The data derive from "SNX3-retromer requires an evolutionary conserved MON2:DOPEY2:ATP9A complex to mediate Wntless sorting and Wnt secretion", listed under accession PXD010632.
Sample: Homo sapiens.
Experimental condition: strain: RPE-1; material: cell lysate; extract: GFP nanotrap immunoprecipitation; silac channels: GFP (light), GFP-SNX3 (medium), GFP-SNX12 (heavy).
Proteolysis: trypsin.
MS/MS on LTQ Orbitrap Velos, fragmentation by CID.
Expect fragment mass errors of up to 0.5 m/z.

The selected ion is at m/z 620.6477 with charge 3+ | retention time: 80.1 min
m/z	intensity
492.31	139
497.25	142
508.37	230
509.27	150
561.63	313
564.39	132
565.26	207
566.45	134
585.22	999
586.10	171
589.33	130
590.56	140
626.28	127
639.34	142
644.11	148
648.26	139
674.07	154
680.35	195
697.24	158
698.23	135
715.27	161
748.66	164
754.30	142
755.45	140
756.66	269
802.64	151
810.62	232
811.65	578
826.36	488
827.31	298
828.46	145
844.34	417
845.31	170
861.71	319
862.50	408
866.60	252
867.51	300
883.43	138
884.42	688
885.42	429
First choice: HTFEEAEK(+4)GFDETLAK(+4) (99%)
Modified residues: a SILAC label on K8 and a SILAC label on K16 | Formula: C82H114[2H]8N20O29 | Explained intensity: 35% | Protein: Serine/threonine-protein kinase mTOR (MTOR, P42345) | Residues: 236-251 | Organism: Homo sapiens | Neutral mass: 1858.921 Da
Ions assigned: 565.26 [y5] | 648.26 [b11^2+] | 680.35 [y6] | 697.24 [b6-H2O] | 715.27 [b6] | 811.65 [y14^2+] | 844.34 [b7] | 845.31 [b7 isotope] | 861.71 [y15^2+] | 884.42 [y8] | 885.42 [y8 isotope]